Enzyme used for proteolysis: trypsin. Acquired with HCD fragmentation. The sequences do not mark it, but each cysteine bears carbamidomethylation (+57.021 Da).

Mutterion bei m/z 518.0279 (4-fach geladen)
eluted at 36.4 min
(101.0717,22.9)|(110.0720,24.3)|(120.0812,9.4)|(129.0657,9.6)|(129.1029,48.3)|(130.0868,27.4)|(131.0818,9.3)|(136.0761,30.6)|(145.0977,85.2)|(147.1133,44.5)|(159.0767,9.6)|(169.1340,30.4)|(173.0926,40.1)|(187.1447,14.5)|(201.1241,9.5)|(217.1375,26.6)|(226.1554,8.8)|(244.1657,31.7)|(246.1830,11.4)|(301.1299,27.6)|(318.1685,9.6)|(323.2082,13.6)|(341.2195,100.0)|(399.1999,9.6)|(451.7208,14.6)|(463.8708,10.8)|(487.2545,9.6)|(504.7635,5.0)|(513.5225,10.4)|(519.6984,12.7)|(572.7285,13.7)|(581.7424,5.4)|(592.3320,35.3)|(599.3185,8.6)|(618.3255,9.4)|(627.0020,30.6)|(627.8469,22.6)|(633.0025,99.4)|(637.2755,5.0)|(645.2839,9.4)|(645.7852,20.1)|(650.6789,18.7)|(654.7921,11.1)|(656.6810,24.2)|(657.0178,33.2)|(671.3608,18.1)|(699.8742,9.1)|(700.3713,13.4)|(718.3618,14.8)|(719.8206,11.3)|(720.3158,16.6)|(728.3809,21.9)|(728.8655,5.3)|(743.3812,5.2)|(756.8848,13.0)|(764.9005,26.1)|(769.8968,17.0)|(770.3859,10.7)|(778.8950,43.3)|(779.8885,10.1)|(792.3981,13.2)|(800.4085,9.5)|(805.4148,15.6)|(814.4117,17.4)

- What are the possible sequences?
  TATRGPSGSASSRPGVSATPPK, probability 99%

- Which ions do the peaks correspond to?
  129.1029: y_1-H2O, 130.0868: y_1-NH3, 131.0818: int. SA-CO, 145.0977: a_2, 147.1133: y_1, 159.0767: int. SA, 173.0926: b_2, 226.1554: y_2-H2O, 244.1657: y_2, 323.2082: y_3-H2O, 341.2195: y_3, 399.1999: b_9-H2O^2, 513.5225: precursor-H2O^4, 592.3320: y_12^2, 599.3185: y_19^3, 627.8469: y_13^2, 633.0025: y_20^3, 656.6810: y_21^3, 657.0178: y_21^3 M+1, 671.3608: y_14^2, 699.8742: y_15^2, 700.3713: y_15^2 M+1, 743.3812: y_16^2, 769.8968: b_17-H2O^2, 770.3859: b_17-NH3^2, 778.8950: b_17^2, 805.4148: b_18-H2O^2, 814.4117: b_18^2

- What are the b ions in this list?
  b2, b17 and b18.

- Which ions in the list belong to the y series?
  y1, y2, y3, y12, y13, y14, y15, y16, y19, y20 and y21.